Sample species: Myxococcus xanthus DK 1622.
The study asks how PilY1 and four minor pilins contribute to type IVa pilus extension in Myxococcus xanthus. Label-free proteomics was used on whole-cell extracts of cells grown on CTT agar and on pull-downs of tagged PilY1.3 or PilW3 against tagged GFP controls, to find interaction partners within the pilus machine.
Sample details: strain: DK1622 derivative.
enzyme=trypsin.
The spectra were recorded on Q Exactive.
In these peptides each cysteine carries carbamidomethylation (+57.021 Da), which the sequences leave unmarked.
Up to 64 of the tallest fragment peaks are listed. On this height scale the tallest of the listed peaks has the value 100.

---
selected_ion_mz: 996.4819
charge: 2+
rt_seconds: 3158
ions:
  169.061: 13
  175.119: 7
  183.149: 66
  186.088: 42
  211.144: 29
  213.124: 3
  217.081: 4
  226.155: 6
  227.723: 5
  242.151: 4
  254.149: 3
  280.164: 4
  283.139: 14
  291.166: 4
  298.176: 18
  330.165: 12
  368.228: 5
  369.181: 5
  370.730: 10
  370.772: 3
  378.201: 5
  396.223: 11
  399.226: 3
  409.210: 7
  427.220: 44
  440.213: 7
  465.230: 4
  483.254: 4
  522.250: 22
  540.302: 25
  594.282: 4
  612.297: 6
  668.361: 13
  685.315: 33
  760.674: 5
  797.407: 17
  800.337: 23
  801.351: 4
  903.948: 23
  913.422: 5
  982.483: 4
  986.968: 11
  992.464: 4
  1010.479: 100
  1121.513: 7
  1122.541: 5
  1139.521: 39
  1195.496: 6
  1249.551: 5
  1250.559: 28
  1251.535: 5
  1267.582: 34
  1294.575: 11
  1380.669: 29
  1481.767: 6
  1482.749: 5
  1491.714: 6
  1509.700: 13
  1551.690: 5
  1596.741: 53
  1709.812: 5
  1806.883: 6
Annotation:
m/z 1010.479: y10
m/z 183.149: int. PI-28
m/z 1596.741: y15
m/z 427.220: int. PISE
m/z 186.088: b2
m/z 1139.521: y11
m/z 1267.582: y12
m/z 685.315: y7
m/z 211.144: int. PI
m/z 1380.669: y13
m/z 1250.559: y12-17
m/z 540.302: int. PISEI
m/z 903.948: y17^2+
m/z 800.337: y8
m/z 522.250: y6
m/z 298.176: int. PIS
m/z 283.139: b3
m/z 1509.700: y14
m/z 169.061: b2-17
m/z 668.361: int. PISEIQ
m/z 330.165: int. ISE
m/z 396.223: b4
m/z 1121.513: y11-18
m/z 1806.883: y17
m/z 1491.714: y14-18
m/z 612.297: b6
m/z 1249.551: y12-18
m/z 368.228: a4
m/z 913.422: y9
m/z 1709.812: y16
m/z 378.201: y4
m/z 465.230: y5
m/z 291.166: y3
m/z 594.282: b6-18
m/z 992.464: y10-18
m/z 483.254: b5
m/z 242.151: int. IQ
m/z 217.081: int. SE
m/z 982.483: b9
m/z 280.164: int. PIS-18
Leading candidate: GQPISEIQEPIDYGSSSGK
Confidence: secure
Modified residues: none; Chemical formula: C85H134N22O33; Calculated monoisotopic mass: 1990.9484 Da; Share of listed intensity explained: 85%; Backbone bonds with an ion: 15 of 18; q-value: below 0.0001; Precursor neutral mass: 1990.949 Da